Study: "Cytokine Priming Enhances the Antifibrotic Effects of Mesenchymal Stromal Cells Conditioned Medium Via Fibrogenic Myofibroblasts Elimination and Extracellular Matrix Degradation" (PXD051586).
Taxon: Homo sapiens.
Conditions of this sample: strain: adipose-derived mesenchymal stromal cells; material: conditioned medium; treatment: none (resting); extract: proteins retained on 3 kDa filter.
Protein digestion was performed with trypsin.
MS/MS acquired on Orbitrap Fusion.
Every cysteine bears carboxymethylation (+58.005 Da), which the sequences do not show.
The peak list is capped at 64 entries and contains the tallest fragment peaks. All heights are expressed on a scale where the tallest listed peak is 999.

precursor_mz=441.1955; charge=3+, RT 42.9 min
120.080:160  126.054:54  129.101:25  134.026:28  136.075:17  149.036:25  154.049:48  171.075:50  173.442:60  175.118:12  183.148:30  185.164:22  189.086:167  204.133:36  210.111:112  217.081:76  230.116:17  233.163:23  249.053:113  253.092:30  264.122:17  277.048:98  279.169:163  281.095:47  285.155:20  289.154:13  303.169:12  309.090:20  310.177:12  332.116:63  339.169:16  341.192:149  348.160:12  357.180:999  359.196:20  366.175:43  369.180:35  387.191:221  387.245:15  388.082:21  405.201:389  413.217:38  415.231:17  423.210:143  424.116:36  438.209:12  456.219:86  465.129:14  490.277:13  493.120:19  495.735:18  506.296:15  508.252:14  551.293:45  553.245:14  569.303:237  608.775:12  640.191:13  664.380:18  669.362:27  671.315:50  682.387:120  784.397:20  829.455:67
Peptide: SEDCFILDHGK
Probability correct: 0.99
Modifications: only the fixed ones
Molecular formula: C56H84N14O21S
Theoretical neutral mass: 1320.5656 Da
Mass error: -0.7 ppm
Order not shown by the fragments: S1-E2, G10-K11
Peak annotations: imm(F) 120.080; y1-H2O 129.101; a2 189.086; y2 204.133; b2 217.081; y5(2+) 285.155; y3 341.192; int(LDH) 366.175; y7(2+) 415.231; int(DCF) 424.116; y4-H2O 438.209; y4 456.219; a4 465.129; b4 493.120; y8(2+) 495.735; y5-H2O 551.293; y9(2+) 553.245; y5 569.303; y10-H2O(2+) 608.775; b5 640.191; y6-H2O 664.380; y6 682.387; y7 829.455